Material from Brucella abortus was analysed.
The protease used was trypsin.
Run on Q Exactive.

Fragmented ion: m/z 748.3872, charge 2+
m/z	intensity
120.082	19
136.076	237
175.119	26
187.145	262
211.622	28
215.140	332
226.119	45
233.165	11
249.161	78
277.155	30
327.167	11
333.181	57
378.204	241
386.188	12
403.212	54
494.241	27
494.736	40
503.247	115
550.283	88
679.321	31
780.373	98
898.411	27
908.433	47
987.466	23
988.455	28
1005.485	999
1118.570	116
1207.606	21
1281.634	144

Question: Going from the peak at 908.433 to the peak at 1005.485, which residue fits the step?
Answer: Observed difference: 97.052. Matching residue: proline (P). Residue mass: 97.053.

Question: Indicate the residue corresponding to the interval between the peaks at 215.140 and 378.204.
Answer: Difference 163.064, in line with tyrosine (Y) (residue mass 163.063).

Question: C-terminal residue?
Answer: The residue is arginine (R).

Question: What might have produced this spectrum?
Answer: TLYLPQTEFPMR
Match probability: 99%
Other possibilities: none close

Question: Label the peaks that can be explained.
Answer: 120.082 is F immonium | 136.076 is Y immonium | 175.119 is y1 | 187.145 is a2 | 215.140 is b2 | 226.119 is internal PQ | 249.161 is internal LY-CO | 277.155 is internal LY | 327.167 is internal PQT | 378.204 is b3 | 386.188 is y3-NH3 | 403.212 is y3 | 494.241 is y8-H2O++ | 494.736 is y8-NH3++ | 503.247 is y8++ | 550.283 is y4 | 679.321 is y5 | 780.373 is y6 | 908.433 is y7 | 987.466 is y8-H2O | 988.455 is y8-NH3 | 1005.485 is y8 | 1118.570 is y9 | 1281.634 is y10

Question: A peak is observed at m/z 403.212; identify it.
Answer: The peak at m/z 403.212 is the ion y3, which here means the last 3 residues (PMR), charge 1+.